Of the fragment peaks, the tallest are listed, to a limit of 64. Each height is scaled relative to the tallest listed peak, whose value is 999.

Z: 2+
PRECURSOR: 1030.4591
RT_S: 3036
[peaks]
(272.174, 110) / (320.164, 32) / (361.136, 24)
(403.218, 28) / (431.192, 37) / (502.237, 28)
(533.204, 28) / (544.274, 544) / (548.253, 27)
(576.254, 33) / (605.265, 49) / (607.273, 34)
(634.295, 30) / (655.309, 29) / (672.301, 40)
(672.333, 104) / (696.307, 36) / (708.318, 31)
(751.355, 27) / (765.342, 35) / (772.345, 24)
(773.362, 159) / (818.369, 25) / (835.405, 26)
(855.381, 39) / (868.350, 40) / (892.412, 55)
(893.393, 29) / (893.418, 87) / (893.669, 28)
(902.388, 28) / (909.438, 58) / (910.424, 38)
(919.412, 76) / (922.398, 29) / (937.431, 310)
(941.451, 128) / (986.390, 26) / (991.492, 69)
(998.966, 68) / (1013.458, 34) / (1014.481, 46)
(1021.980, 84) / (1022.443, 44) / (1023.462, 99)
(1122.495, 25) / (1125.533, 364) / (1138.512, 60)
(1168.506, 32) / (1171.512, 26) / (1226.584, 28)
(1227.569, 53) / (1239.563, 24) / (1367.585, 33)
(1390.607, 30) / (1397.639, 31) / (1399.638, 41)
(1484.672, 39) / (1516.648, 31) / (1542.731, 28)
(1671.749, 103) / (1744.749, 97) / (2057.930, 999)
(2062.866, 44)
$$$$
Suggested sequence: ALMMESGTTM(+15.99)VGYQPQGDK 99%
Modified residues: oxidation on M10
Formula: C85H138N22O31S3
Matched intensity: 25%
Backbone bonds with an ion: 10 of 18
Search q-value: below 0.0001
From protein: Glutamate decarboxylase 1 (GAD1, Q99259)
Protein's organism: Homo sapiens
Residues the ladder does not order: A1-M3, M4-E5, G7-T8, P15-K19
Fragment ions: int VGY = 320.164, y5 = 544.274, b5 = 576.254, y6-NH3 = 655.309, y6 = 672.333, y7-NH3 = 818.369, y7 = 835.405, y8 = 892.412, b9 = 922.398, y9 = 991.492, y10 = 1138.512, b11 = 1168.506, y11 = 1239.563, y13 = 1397.639, y14 = 1484.672, b14 = 1516.648, y16 = 1744.749

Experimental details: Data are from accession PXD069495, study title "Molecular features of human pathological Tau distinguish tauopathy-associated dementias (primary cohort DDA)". Organism: Homo sapiens. Sample details: material: cerebral cortex; clinical group: Alzheimer disease; extract: sarkosyl-insoluble fraction. The digest was prepared with trypsin. The peptides were measured on timsTOF Pro.